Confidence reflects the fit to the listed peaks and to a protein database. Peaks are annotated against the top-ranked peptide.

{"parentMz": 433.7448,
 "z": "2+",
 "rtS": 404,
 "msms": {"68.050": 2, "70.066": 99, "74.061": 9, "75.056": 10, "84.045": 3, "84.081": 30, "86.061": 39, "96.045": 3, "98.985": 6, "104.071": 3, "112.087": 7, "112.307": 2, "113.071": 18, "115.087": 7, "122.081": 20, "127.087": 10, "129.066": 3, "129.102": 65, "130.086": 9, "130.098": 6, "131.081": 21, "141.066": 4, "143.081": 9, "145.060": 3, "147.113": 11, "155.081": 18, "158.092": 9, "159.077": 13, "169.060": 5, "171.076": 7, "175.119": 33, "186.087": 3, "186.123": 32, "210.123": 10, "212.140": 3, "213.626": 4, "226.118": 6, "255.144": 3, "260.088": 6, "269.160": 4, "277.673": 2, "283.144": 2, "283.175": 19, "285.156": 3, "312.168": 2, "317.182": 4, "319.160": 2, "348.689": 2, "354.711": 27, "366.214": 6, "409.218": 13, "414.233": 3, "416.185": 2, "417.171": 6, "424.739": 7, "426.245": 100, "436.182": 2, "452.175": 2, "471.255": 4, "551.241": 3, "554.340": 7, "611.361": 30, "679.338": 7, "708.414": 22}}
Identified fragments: 70.066 immonium P, 74.061 immonium T, 84.081 immonium K-17, 112.087 immonium R-17, 127.087 internal PG-28, 131.081 a2, 141.066 b2-18, 155.081 internal PG, 158.092 y1-17, 159.077 b2, 175.119 y1, 186.123 internal GK, 213.626 y4(2+), 255.144 y2-17, 269.160 y5-17(2+), 277.673 y5(2+), 283.175 internal PGK, 312.168 y3-17, 354.711 y7(2+), 409.218 y4-17, 424.739 precursor-18(2+), 426.245 y4, 554.340 y5, 611.361 y6, 708.414 y7
Top candidate: GTPGKPGPR - 95%
Formula: C37H63N13O11; Bonds covered: 5 of 8; Protein: Collagen alpha-1(V) chain (COL5A1, P20908); Residues: 901-909; Taxon: Homo sapiens; Measured neutral mass: 865.475 Da

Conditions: Biological source: Homo sapiens. Experimental condition: material: skin, hip; extract: insoluble ECM fraction (CNBr digest). Digestion: trypsin. For these measurements the instrument was LTQ Orbitrap Velos.